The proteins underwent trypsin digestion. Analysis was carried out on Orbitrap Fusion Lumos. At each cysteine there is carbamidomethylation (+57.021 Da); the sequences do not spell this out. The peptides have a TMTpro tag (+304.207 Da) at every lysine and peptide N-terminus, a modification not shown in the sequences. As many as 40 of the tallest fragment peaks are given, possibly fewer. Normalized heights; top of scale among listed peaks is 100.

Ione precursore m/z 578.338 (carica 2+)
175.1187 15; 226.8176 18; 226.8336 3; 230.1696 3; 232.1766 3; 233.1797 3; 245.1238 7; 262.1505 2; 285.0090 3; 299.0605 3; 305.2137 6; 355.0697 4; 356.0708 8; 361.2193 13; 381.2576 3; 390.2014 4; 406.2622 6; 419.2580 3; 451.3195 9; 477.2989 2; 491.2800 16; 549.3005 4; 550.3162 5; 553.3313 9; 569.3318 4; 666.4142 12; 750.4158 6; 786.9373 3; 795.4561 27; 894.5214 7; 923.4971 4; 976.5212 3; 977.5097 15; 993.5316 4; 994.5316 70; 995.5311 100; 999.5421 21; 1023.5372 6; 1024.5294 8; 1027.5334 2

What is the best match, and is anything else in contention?
TFLEVSR (prob. 99%)

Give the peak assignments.
* 175.1187 = y1
* 245.1238 = y2-NH3
* 262.1505 = y2
* 305.2137 = intact tag
* 361.2193 = y3
* 390.2014 = internal-FLE
* 406.2622 = b1
* 553.3313 = b2
* 569.3318 = prec-H2O++
* 666.4142 = b3
* 750.4158 = y6
* 795.4561 = b4
* 894.5214 = b5

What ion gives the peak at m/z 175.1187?
You are looking at y1 at m/z 175.1187, which corresponds to the last residue (R), charge 1+.

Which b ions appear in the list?
b1, b2, b3, b4 and b5.